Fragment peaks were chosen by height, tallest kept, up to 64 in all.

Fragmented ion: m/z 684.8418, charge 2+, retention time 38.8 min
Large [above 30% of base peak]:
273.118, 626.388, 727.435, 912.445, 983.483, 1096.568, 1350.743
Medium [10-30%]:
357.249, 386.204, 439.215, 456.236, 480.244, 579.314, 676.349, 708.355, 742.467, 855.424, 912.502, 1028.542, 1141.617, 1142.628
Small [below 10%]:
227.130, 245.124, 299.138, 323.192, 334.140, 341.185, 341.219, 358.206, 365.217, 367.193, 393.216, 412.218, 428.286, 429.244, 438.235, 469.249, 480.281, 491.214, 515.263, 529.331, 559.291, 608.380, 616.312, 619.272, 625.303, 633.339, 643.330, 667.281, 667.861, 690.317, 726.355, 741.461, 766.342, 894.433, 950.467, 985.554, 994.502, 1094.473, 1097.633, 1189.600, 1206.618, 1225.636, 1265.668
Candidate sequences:
1. SGQLAGFEVDFAK (confidence 0.99)
Monoisotopic mass: 1367.6721 Da | Mass error: -2.3 ppm | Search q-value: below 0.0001 | From protein: Cystine-binding protein (CCNA_01508, A0A0H3C890) | Protein positions: 58-70 | Measured neutral mass: 1367.669 Da | Residues whose order the peaks leave open: S1-Q3, F11-K13
What each peak is: a3 (245.124); b3 (273.118); int GFE (334.140); a4 (358.206); y3 (365.217); b4 (386.204); y4 (480.244); int FEVD (491.214); y5 (579.314); y6 (708.355); y7 (855.424); y8-H2O (894.433); y8 (912.445); y9 (983.483); y10 (1096.568); y11-H2O (1206.618)
Another precursor seems to contribute: QVLDWTPTAPLK (2+, m/z 684.88): b3 (341.219); y3 (357.249); y4 (428.286); y5 (529.331); y6 (626.388); y7 (727.435); y9 (1028.542); y10 (1141.617)

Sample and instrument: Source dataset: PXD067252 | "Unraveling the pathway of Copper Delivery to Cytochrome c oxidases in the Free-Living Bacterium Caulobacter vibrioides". Sampled organism(s): Caulobacter vibrioides NA1000. The sample: strain: NA1000; material: whole cells. enzyme=trypsin. Acquisition was done on timsTOF Pro.